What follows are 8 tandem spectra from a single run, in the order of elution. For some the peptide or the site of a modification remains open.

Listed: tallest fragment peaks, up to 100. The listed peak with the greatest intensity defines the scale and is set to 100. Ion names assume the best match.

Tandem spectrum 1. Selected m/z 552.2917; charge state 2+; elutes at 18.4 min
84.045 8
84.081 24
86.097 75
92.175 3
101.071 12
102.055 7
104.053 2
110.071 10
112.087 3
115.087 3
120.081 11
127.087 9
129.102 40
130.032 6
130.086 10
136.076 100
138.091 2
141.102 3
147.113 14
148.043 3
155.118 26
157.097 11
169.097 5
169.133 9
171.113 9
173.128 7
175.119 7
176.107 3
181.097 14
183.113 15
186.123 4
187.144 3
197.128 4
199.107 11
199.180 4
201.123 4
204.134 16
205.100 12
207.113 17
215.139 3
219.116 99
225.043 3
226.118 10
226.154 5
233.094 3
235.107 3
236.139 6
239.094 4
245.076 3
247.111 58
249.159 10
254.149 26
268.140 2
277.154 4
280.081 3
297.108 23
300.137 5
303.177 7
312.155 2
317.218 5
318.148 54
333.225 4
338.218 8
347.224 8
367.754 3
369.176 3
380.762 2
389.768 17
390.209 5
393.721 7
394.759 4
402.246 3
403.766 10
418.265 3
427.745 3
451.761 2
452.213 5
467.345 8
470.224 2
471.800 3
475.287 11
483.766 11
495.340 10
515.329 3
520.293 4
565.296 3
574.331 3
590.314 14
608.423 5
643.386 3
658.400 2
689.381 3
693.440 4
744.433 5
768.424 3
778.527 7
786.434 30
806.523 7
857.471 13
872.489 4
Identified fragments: 147.113 y1 +K | 786.434 y7 | 393.721 y7^2 | 318.148 b2 +M[Oxidation]K[Acetyl] | 129.102 y1-H2O | 130.086 y1-NH3 | 768.424 y7-H2O | 254.149 b2-CH4SO | 300.137 b2-H2O | 369.176 b3-CH4SO | 520.293 precursor-CH4SO^2 | 84.081 imm. K-NH3 | 86.097 imm. L/I | 104.053 imm. M
Peptide call: M[Oxidation]K[Acetyl]DNTVPLK
Reliability: low
Runners-up: [Acetyl]-M[Oxidation]KDNTVPLK (very low)
The site of the modification is ambiguous.

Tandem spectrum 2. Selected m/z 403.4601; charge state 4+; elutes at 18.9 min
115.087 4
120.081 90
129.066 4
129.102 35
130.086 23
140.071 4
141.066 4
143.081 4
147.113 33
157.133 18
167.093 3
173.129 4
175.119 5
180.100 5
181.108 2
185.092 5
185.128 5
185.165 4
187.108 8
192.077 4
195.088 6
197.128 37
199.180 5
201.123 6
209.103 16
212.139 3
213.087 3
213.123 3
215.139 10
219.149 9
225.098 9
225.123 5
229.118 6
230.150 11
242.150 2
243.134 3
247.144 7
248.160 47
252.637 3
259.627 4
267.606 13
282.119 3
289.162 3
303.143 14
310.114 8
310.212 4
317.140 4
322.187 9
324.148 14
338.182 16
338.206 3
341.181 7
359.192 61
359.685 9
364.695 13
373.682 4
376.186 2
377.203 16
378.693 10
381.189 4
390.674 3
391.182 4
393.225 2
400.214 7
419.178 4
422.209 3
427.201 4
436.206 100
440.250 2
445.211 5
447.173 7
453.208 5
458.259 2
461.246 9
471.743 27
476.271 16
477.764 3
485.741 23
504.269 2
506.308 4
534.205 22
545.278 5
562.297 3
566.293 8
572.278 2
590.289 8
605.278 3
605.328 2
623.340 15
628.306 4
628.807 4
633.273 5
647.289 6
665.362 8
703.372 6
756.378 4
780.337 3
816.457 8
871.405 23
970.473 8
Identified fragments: 147.113 y1 +K | 248.160 y2 +T | 377.203 y3 +E | 476.271 y4 +V | 623.340 y5 +F | 628.306 y11^2 | 243.134 b2 +EL | 445.211 b8^2 | 129.102 y1-H2O | 130.086 y1-NH3 | 230.150 y2-H2O | 359.192 y3-H2O | 180.100 y3-H2O^2 | 458.259 y4-H2O | 605.328 y5-H2O | 225.123 b2-H2O | 338.206 b3-H2O | 562.297 b5-H2O | 756.378 b7-H2O | 378.693 b7-H2O^2 | 871.405 b8-H2O | 436.206 b8-H2O^2 | 970.473 b9-H2O | 485.741 b9-H2O^2 | 215.139 a2 | 167.093 int HG-CO | 173.129 int IS-CO | 195.088 int HG | 201.123 int IS | 219.149 int VF-CO | 225.098 int SH | 229.118 int VE | 247.144 int VF | 282.119 int SHG | 310.114 int GHD | 338.182 int ISH | 376.186 int FVE | 419.178 int SHGH | 447.173 int HGHD | 120.081 imm. F | 628.807 y11^2 M+1
Peptide call: ELISHGHDVFVETK
Reliability: very high
Mods: none; Chemical formula: C72H111N19O23; Mass error: +0.8 ppm; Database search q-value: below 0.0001; Taxon: Aliivibrio salmonicida
Probable second peptide in the scan: AIAHLIETANR, charge 3, m/z 403.56; its peaks: 175.119 y1 | 185.128 b2 | 289.162 y2 | 393.225 b4 | 461.246 y4 | 506.308 b5 | 590.289 y5 | 703.372 y6 | 816.457 y7

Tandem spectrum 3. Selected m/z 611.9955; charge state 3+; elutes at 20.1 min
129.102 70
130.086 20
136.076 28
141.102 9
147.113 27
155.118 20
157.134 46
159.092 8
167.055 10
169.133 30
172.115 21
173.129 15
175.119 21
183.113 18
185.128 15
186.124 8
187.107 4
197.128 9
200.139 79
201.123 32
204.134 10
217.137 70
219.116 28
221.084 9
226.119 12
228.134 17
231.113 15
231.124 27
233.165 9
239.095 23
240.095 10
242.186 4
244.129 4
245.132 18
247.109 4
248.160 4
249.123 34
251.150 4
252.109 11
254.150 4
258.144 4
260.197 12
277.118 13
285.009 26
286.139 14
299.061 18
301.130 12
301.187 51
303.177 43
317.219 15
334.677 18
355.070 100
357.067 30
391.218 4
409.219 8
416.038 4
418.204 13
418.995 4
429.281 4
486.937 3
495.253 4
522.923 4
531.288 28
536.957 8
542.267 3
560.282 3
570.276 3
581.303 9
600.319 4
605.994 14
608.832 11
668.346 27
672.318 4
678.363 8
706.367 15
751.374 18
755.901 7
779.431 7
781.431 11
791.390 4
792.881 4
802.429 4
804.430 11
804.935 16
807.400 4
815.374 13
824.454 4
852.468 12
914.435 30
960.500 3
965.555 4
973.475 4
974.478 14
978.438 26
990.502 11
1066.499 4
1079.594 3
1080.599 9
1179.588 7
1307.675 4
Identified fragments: 175.119 y1 +R | 303.177 y3 +GA | 418.204 y4 +D | 531.288 y5 +L | 668.346 y6 +H | 334.677 y6^2 | 781.431 y7 +L | 391.218 y7^2 | 852.468 y8 +A | 965.555 y9 +L | 1079.594 y10 +N | 608.832 y11^2 +H | 486.937 y13^3 +NK | 779.431 y14^2 +V | 277.118 b2 +EF | 600.319 b5-H2O | 249.123 a2 | 605.994 precursor-H2O^3
Peptide call: EFVNKHNLALHLDGAR
Reliability: very high
Mods: none; Chemical formula: C81H128N26O23; Mass error: +0.1 ppm; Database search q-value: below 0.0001; Taxon: Aliivibrio salmonicida

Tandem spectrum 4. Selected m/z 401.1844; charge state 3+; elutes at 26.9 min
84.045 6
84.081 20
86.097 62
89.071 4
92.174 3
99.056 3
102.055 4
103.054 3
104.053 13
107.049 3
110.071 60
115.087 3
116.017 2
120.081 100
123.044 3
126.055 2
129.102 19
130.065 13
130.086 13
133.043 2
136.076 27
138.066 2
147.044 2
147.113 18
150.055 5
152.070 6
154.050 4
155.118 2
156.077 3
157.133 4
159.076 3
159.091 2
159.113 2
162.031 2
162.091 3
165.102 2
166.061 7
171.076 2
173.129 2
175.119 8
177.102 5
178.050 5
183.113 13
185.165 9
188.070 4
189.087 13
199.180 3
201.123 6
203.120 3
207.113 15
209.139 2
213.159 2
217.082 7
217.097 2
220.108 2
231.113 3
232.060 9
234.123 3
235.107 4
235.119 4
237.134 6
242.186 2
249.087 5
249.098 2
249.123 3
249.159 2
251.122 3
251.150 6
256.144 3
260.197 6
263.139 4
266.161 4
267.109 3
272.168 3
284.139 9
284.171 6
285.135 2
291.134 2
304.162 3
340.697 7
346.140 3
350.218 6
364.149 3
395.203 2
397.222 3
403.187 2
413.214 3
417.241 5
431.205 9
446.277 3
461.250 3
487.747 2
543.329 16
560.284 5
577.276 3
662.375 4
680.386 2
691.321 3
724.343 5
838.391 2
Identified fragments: 147.113 y1 +K | 284.171 y2 +H | 413.214 y3 +E | 207.113 y3^2 | 560.284 y4 +F | 691.321 y5 +M | 838.391 y6 +F | 235.107 b2 +FS | 364.149 b3 +E | 129.102 y1-H2O | 130.086 y1-NH3 | 266.161 y2-H2O | 395.203 y3-H2O | 217.097 b2-H2O | 346.140 b3-H2O | 84.045 imm. E-H2O | 84.081 imm. K-NH3 | 102.055 imm. E | 104.053 imm. M | 110.071 imm. H | 120.081 imm. F
Peptide call: FSEFMFEHK
Reliability: very high
Mods: none; Chemical formula: C57H76N12O15S; Mass error: +3.3 ppm; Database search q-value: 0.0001; Taxon: Aliivibrio salmonicida

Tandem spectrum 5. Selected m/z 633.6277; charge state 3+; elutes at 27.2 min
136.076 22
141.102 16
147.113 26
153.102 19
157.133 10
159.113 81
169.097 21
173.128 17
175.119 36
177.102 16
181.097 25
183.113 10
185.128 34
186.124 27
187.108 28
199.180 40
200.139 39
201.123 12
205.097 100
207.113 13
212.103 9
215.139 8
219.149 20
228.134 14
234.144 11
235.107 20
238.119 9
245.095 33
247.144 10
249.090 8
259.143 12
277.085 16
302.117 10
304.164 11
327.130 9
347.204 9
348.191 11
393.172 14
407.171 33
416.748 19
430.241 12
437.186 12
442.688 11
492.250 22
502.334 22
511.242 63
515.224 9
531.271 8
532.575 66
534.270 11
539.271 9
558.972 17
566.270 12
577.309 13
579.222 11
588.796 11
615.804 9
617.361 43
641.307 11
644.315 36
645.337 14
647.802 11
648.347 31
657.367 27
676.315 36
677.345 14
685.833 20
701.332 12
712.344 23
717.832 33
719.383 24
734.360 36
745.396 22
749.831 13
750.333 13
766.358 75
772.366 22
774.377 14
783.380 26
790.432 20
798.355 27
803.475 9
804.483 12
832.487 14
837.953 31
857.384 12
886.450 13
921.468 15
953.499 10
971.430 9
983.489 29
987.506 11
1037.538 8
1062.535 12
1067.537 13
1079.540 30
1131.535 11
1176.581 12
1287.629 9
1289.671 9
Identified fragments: 175.119 y1 +R | 347.204 y3 +AT | 641.307 y5 +FM[Oxidation] | 712.344 y6 +A | 783.380 y7 +A | 1131.535 y11 | 566.270 y11^2 | 647.802 y12^2 +Y | 676.315 y13^2 +G | 749.831 y14^2 +M[Oxidation] | 798.355 y15^2 +P | 532.575 y15^3 | 205.097 b2 +FG | 304.164 b3 +V | 259.143 y2-NH3 | 430.241 y4-CH4SO | 577.309 y5-CH4SO | 648.347 y6-CH4SO | 719.383 y7-CH4SO | 766.358 y7-NH3 | 953.499 y9-CH4SO | 1067.537 y11-CH4SO | 534.270 y11-CH4SO^2 | 615.804 y12-CH4SO^2 | 1287.629 y13-CH4SO | 644.315 y13-CH4SO^2 | 717.832 y14-CH4SO^2 | 750.333 b7-H2O | 177.102 a2 | 212.103 int GGP | 302.117 int PM[Oxidation]G | 437.186 int AAFM[Oxidation] | 579.222 int PM[Oxidation]GYGG | 136.076 imm. Y
Peptide call: FGVPM[Oxidation]GYGGPHAAFM[Oxidation]ATR
Reliability: very high
Mods: oxidation on M5 and oxidation on M15; Chemical formula: C85H123N23O23S2; Mass error: +0.5 ppm; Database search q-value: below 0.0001; Taxon: Aliivibrio salmonicida

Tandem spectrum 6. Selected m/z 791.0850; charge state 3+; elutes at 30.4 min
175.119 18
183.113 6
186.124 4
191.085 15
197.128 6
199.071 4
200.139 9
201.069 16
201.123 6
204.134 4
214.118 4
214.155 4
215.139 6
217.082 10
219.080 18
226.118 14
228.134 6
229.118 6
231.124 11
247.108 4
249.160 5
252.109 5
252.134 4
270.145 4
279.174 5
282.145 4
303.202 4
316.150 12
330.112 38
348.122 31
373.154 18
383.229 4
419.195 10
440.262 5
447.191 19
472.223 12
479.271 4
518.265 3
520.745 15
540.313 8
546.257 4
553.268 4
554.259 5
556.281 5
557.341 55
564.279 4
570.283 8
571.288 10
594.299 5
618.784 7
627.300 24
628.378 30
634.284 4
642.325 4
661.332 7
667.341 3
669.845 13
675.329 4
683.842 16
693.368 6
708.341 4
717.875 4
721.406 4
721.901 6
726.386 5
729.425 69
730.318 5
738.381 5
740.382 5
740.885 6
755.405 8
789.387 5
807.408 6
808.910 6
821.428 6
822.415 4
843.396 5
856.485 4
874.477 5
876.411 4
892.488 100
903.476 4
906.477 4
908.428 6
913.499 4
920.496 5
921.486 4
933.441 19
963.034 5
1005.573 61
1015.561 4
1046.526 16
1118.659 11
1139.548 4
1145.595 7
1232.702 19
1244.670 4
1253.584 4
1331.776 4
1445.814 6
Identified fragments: 175.119 y1 +R | 557.341 y5 | 279.174 y5^2 | 628.378 y6 +A | 729.425 y7 +T | 892.488 y8 +Y | 1005.573 y9 +L | 1118.659 y10 +I | 1232.702 y11 +N | 1331.776 y12 +V | 1445.814 y13 +N | 913.499 y16^2 +DKH | 963.034 y17^2 +V | 219.080 b2 +MS | 348.122 b3 +E | 447.191 b4 +V | 546.257 b5 +V | 789.387 b7 +DK | 520.745 b9^2 +HN | 1139.548 b10 +V | 570.283 b10^2 | 1253.584 b11 +N | 627.300 b11^2 | 683.842 b12^2 +I | 740.382 b13^2 +L | 540.313 y5-NH3 | 874.477 y8-H2O | 201.069 b2-H2O | 330.112 b3-H2O | 908.428 b8-H2O | 618.784 b11-NH3^2 | 675.329 b12-NH3^2 | 191.085 a2 | 419.195 a4 | 518.265 a5 | 186.124 int NV-CO | 199.071 int SE-H2O | 200.139 int NI-CO | 201.123 int EV-CO | 214.118 int NV | 217.082 int SE | 228.134 int NI | 229.118 int EV | 252.109 int HN | 252.134 int TAP-H2O | 270.145 int TAP | 316.150 int SEV | 383.229 int PTAI | 479.271 int KHNV | 740.885 b13^2 M+1
Peptide call: MSEVVDKHNVNILYTAPTAIR
Reliability: very high
Mods: none; Chemical formula: C104H171N29O32S; Mass error: -1.4 ppm; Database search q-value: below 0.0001; Taxon: Aliivibrio salmonicida
Probable second peptide in the scan: LTNNQLAPQM[Oxidation]VVIGSGEYHVGK, charge 3, m/z 791.07; its peaks: 204.134 y2 | 215.139 b2 | 303.202 y3 | 440.262 y4 | 571.288 b5 | 755.405 b7 | 933.441 y9 | 1046.526 y10 | 1145.595 y11 | 1244.670 y12

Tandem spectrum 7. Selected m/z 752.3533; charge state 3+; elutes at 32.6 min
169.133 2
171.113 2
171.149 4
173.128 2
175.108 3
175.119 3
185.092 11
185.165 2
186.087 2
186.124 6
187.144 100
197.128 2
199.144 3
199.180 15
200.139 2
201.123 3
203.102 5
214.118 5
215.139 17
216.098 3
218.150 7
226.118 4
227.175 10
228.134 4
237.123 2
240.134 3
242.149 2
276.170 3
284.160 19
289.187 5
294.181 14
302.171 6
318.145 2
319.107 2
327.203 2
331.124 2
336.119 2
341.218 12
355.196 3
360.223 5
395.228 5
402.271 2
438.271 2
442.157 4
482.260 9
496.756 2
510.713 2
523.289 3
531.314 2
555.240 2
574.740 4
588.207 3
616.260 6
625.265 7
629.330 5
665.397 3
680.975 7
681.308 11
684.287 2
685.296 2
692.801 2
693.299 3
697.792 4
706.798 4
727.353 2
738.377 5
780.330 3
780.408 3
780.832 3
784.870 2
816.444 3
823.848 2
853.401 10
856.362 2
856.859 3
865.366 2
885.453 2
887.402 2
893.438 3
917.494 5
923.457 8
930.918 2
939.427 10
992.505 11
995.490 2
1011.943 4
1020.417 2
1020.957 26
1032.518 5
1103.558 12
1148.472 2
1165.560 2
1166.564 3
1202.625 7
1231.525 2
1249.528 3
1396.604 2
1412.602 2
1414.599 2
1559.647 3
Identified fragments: 294.181 y2 +FK | 395.228 y3 +T | 482.260 y4 +S | 629.330 y5 +F | 893.438 y7 +TY | 727.353 y11^2 | 784.870 y12^2 +D | 853.401 y13^2 +H | 939.427 y15^2 +GD | 1020.957 y16^2 +Y | 680.975 y16^3 | 215.139 b2 +TI | 887.402 b14^2 | 930.918 b15^2 +S | 276.170 y2-H2O | 1011.943 y16-H2O^2 | 197.128 b2-H2O | 187.144 a2 | 336.119 int YGD | 681.308 y16^3 M+1
Peptide call: TIYGDHDRFEQTYFSTFK
Reliability: very high
Mods: none; Chemical formula: C104H143N25O32; Mass error: +2.2 ppm; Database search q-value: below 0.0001; Taxon: Aliivibrio salmonicida
Probable second peptide in the scan: IINVGSVVGTM[Oxidation]GNAGQTNYAAAK, charge 3, m/z 751.38; its peaks: 218.150 y2 | 227.175 b2 | 289.187 y3 | 341.218 b3 | 360.223 y4 | 523.289 y5 | 738.377 y7 | 923.457 y9 | 1165.560 y12

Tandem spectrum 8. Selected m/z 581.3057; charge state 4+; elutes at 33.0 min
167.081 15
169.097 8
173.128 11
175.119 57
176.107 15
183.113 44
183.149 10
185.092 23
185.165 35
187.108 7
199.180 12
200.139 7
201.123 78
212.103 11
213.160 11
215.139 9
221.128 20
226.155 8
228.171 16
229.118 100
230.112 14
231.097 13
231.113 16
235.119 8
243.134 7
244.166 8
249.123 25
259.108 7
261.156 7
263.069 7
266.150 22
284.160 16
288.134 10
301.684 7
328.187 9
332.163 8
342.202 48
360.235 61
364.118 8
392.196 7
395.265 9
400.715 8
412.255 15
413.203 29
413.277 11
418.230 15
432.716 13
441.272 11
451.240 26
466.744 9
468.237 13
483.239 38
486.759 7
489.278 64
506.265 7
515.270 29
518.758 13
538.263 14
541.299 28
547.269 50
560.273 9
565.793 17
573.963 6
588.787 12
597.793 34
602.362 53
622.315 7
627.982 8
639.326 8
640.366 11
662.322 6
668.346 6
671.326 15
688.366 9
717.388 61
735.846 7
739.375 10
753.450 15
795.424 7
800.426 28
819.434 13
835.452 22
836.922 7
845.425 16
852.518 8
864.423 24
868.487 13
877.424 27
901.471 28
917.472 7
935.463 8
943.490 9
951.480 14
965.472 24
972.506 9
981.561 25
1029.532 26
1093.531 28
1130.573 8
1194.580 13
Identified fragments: 175.119 y1 +R | 360.235 y3 +GK | 489.278 y4 +E | 602.362 y5 +I | 301.684 y5^2 | 717.388 y6 +D | 864.423 y7 +M[Oxidation] | 432.716 y7^2 | 965.472 y8 +T | 483.239 y8^2 | 518.758 y9^2 +A | 1093.531 y10 +G | 547.269 y10^2 | 1194.580 y11 +T | 597.793 y11^2 | 671.326 y12^2 +F | 735.846 y13^2 +E | 877.424 y16^2 +PSV | 627.982 y17^3 +K | 229.118 b2 +LD | 342.202 b3 +L | 441.272 b4 +V | 753.450 b7 +KPS | 852.518 b8 +V | 981.561 b9 +E | 917.472 b17^2 | 800.426 y7-CH4SO | 400.715 y7-CH4SO^2 | 901.471 y8-CH4SO | 451.240 y8-CH4SO^2 | 972.506 y9-CH4SO | 486.759 y9-CH4SO^2 | 1029.532 y10-CH4SO | 515.270 y10-CH4SO^2 | 538.263 y10-H2O^2 | 1130.573 y11-CH4SO | 565.793 y11-CH4SO^2 | 588.787 y11-H2O^2 | 639.326 y12-CH4SO^2 | 662.322 y12-H2O^2 | 845.425 y16-CH4SO^2 | 201.123 a2 | 413.277 a4 | 167.081 int PS-H2O | 169.097 int SV-H2O | 185.092 int PS | 185.165 int LV-CO | 187.108 int SV | 212.103 int TGA-H2O | 213.160 int LV | 215.139 int IE-CO | 221.128 int FT-CO | 226.155 int KP | 228.171 int VK | 230.112 int TGA | 231.113 int FT-H2O | 243.134 int IE | 249.123 int FT | 263.069 int M[Oxidation]D | 266.150 int PSV-H2O | 284.160 int PSV | 328.187 int DLV | 364.118 int TM[Oxidation]D | 412.255 int VKPS | 413.203 int PSVE | 560.273 int PSVEF
Peptide call: LDLVKPSVEFTGATM[Oxidation]DIEGKR
Reliability: very high
Mods: oxidation on M15; Chemical formula: C101H168N26O34S; Mass error: -0.0 ppm; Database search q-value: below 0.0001; Taxon: Aliivibrio salmonicida

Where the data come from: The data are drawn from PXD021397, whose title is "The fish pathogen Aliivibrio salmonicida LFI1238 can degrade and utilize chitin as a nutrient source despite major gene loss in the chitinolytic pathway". Organism(s): Aliivibrio salmonicida LFI1238. Cultures in minimal medium with 1% beta-chitin harvested at mid-exponential phase; supernatant, pellet and chitin-bound fractions; BugBuster lysis, TCA precipitation, short SDS-gel cleanup, in-gel trypsin digestion, C18 ZipTip; label-free LC-MS/MS on Q Exactive. Digestion of the proteins employed trypsin. Instrument = Q Exactive; fragmentation = HCD.